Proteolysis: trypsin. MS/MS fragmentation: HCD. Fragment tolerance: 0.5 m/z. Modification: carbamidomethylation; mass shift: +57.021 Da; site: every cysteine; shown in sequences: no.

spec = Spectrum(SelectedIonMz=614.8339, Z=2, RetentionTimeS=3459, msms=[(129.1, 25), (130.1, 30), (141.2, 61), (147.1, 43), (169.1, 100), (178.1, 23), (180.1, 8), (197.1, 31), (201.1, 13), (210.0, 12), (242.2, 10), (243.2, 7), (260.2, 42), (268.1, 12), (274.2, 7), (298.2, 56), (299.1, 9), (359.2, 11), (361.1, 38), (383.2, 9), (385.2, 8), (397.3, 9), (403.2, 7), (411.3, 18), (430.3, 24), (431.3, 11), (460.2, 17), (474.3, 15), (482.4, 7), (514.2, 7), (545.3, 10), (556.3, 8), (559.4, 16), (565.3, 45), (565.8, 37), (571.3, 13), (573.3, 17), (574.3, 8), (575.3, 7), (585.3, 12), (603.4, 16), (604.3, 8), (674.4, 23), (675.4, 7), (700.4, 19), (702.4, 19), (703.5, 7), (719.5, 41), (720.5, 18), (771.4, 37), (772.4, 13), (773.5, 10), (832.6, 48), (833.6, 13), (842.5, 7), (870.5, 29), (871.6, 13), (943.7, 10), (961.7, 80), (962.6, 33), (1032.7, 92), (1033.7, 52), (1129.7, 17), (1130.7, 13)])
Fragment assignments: 129.1 (y1-H2O) | 147.1 (y1) | 169.1 (a2) | 180.1 (b2-NH3) | 197.1 (b2) | 242.2 (y2-H2O) | 260.2 (y2) | 268.1 (b3) | 359.2 (y3) | 397.3 (b4) | 430.3 (y4) | 482.4 (a5) | 556.3 (y10-H2O++) | 559.4 (y5) | 565.3 (y10++) | 702.4 (y6-NH3) | 703.5 (y6-NH3 iso1) | 719.5 (y6) | 720.5 (y6 iso1) | 832.6 (y7) | 833.6 (y7 iso1) | 842.5 (a8) | 870.5 (b8) | 871.6 (b8 iso1) | 943.7 (y8-H2O) | 961.7 (y8) | 962.6 (y8 iso1) | 1032.7 (y9) | 1033.7 (y9 iso1) | 1129.7 (y10) | 1130.7 (y10 iso1)
Best hit: VPAELCEAVLK
Certainty: 0.99
Mods: only the fixed ones
Molecular formula: C54H93N13O17S
Calculated mass: 1227.6533 Da
Matched intensity: 60%